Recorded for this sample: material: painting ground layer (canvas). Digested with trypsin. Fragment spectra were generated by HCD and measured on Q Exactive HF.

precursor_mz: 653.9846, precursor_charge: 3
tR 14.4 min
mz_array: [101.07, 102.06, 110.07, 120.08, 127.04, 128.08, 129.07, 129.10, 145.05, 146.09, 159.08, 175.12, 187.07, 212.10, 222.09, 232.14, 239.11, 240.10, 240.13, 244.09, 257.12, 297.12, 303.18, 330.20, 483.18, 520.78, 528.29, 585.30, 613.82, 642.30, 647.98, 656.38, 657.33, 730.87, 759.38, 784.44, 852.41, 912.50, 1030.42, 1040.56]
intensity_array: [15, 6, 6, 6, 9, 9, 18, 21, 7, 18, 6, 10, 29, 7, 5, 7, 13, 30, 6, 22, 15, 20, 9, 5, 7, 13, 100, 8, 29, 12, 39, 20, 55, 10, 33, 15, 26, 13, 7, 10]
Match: QQGEGFSGEGAQQKPQAGR, 99%
Precursor error: +6.4 ppm | Share of listed intensity explained: 85% | Cleavages seen: 14 of 18 | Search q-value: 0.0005 | Precursor neutral mass: 1958.932 Da
Peak labels:
m/z 101.07: a1
m/z 102.06: Imm-E
m/z 120.08: Imm-F
m/z 129.07: internal-GA
m/z 159.08: internal-GE-CO
m/z 175.12: y1
m/z 187.07: internal-GE
m/z 232.14: y2
m/z 239.11: b2-H2O
m/z 240.10: b2-NH3
m/z 244.09: internal-GEG
m/z 257.12: b2
m/z 297.12: b3-NH3
m/z 303.18: y3
m/z 483.18: b5-NH3
m/z 520.78: y10^2
m/z 528.29: y5
m/z 585.30: y11^2
m/z 613.82: y12^2
m/z 647.98: prec-H2O^3
m/z 656.38: y6
m/z 657.33: y13^2
m/z 730.87: y14^2
m/z 759.38: y15^2
m/z 784.44: y7
m/z 852.41: y17^2
m/z 912.50: y8
m/z 1030.42: b11-H2O
m/z 1040.56: y10